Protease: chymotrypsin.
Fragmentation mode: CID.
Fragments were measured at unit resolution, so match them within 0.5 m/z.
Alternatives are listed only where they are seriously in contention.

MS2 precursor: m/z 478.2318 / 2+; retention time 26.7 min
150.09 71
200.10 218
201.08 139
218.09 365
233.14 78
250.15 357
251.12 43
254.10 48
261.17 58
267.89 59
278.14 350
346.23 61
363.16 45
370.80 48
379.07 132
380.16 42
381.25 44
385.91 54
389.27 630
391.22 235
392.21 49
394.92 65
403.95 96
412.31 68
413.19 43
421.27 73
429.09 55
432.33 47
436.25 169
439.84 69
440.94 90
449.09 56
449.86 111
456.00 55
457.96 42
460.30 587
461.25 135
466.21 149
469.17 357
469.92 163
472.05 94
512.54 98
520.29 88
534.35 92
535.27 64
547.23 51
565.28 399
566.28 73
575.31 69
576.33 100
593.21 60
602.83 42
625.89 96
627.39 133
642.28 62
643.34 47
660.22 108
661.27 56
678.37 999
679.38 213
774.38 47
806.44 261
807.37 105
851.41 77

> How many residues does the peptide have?
Number of residues: 8.

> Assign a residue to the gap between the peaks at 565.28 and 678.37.
Peak-to-peak difference 113.09; matches leucine or isoleucine (L/I), residue mass 113.08.

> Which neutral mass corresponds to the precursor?
Subtract 1.00728 from the m/z and multiply the result by 2: 954.449 Da.

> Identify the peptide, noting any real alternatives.
NYIEGTKM
Match probability: 0.99

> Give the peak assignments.
y6	678.37
y5	565.28
parent-H2O²⁺	469.17
a2	250.15
y2 or b2	278.14
b7	806.44
b3	391.22
y6 13C	679.38
y4	436.25
b7 13C	807.37
b7²⁺	403.95
b4	520.29
y5 13C	566.28
y7²⁺	421.27
y1	150.09
y5-H2O	547.23
b3 13C	392.21
a3	363.16

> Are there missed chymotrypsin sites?
Cleavage did not occur after Y2; the total is 1.

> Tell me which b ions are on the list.
b3, b4 and b7.